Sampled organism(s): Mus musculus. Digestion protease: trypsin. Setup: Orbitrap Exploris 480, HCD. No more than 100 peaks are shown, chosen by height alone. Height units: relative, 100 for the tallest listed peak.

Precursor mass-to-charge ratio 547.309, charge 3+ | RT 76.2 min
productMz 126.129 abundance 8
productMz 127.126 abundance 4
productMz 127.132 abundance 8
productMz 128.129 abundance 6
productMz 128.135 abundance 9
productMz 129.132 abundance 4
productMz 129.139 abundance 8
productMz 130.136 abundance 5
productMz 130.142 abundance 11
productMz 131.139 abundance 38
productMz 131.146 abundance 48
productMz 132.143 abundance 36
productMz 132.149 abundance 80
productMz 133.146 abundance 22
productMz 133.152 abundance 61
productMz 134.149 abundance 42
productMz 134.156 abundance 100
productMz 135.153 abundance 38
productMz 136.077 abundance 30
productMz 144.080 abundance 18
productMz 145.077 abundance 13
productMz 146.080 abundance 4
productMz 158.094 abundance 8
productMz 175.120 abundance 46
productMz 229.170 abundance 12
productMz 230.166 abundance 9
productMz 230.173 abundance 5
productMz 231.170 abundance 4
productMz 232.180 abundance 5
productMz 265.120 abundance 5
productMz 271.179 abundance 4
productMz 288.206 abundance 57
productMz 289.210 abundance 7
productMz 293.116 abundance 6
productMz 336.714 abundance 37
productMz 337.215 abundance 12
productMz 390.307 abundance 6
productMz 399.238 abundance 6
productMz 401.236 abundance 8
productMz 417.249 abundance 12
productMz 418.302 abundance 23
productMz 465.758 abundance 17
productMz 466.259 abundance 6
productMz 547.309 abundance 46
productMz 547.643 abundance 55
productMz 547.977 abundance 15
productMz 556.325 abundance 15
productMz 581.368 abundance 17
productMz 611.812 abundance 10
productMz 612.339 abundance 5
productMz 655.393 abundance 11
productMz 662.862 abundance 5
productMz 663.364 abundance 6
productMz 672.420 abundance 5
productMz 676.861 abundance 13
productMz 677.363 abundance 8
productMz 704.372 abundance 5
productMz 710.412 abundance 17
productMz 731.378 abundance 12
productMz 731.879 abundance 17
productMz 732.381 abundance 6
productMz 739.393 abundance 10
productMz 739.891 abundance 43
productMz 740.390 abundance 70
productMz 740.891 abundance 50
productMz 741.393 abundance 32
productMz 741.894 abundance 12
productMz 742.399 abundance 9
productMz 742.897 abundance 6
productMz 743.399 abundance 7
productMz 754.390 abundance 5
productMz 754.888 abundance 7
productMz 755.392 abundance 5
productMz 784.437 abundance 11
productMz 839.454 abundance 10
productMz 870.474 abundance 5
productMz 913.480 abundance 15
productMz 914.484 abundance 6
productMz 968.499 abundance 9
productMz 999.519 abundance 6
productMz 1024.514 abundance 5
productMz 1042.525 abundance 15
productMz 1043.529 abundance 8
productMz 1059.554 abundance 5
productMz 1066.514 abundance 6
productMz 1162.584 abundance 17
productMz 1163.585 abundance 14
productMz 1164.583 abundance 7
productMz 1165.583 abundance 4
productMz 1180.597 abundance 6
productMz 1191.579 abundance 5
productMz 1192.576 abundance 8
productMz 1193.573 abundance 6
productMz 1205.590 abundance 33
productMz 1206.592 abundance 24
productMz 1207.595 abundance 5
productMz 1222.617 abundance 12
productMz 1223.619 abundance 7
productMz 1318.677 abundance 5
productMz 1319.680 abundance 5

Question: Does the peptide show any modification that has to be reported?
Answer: Yes, it bears a TMTpro tag on the N-terminus.

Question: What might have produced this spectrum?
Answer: (+304.21)-IYEEEVRELR (high)

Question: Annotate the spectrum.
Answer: 126.129 reporter, 127.126 reporter, 127.132 reporter, 128.129 reporter, 128.135 reporter, 129.132 reporter, 129.139 reporter, 130.136 reporter, 130.142 reporter, 131.139 reporter, 131.146 reporter, 132.143 reporter, 132.149 reporter, 133.146 reporter, 133.152 reporter, 134.149 reporter, 134.156 reporter, 135.153 reporter, 136.077 imm. Y, 158.094 y(1)-NH3, 175.120 y(1), 265.120 int. YE-CO, 271.179 y(2)-NH3, 288.206 y(2), 289.210 y(2) isotope, 293.116 int. YE, 336.714 y(5) 2+, 337.215 y(5) 2+ isotope, 390.307 a(1), 399.238 y(3)-H2O, 401.236 y(6) 2+, 417.249 y(3), 418.302 b(1), 465.758 y(7) 2+, 466.259 y(7) 2+ isotope, 547.309 parent 3+, 547.643 parent 3+ isotope, 547.977 parent 3+ 2nd isotope, 556.325 y(4)-NH3, 581.368 b(2), 611.812 y(9) 2+, 612.339 b(7) 2+, 655.393 y(5)-NH3, 672.420 y(5), 676.861 b(8) 2+, 677.363 b(8) 2+ isotope, 710.412 b(3), 784.437 y(6)-NH3, 839.454 b(4), 913.480 y(7)-NH3, 914.484 y(7)-NH3 isotope, 968.499 b(5), 1042.525 y(8)-NH3, 1043.529 y(8)-NH3 isotope, 1059.554 y(8), 1205.590 y(9)-NH3, 1206.592 y(9)-NH3 isotope, 1207.595 y(9)-NH3 2nd isotope, 1222.617 y(9), 1223.619 y(9) isotope

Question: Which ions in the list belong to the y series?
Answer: y1, y2, y3, y5, y6, y7, y8 and y9.

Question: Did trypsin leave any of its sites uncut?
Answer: 1 missed, following R7.

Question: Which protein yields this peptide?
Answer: Glial fibrillary acidic protein (Gfap, P03995), residues 200 to 209.